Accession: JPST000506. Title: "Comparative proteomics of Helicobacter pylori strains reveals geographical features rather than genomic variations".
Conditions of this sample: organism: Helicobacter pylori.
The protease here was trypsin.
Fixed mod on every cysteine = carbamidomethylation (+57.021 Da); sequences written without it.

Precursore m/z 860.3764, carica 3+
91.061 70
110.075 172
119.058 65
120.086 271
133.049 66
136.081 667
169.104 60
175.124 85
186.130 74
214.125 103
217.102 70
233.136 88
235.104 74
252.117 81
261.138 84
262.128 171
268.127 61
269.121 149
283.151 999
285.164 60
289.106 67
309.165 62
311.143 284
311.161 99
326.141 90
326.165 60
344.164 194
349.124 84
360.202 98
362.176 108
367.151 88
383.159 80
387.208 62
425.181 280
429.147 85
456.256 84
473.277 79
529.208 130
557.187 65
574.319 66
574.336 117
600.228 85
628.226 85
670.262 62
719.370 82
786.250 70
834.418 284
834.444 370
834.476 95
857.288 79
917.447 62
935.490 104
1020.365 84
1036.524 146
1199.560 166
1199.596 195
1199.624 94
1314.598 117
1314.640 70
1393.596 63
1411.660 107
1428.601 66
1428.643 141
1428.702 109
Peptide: YFNVAGACMHNDYTTPYTLGQR
Conf.: 99%
Molecular formula: C113H163N31O35S2 | Theoretical neutral mass: 2578.1369 Da | Matched intensity: 45% | Cleavages seen: 12 of 21 | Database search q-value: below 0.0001 | Precursor neutral mass: 2578.107 Da | Stretches of unproven order: Y1-F2, V4-H10, P16-Y17, G20-Q21
Interpreted peaks:
175.12  y1
283.15  a2
285.16  y2-18
311.14  b2
344.16  int(TPY-18)
360.20  y3
362.18  int(TPY)
425.18  b3
456.26  y4-17
473.28  y4
574.34  y5
719.37  y6-18
834.44  y7
917.45  y8-18
935.49  y8
1036.52  y9
1199.56  y21-18^2
1199.60  y10
1314.64  y11
1411.66  y12-17
1428.70  y12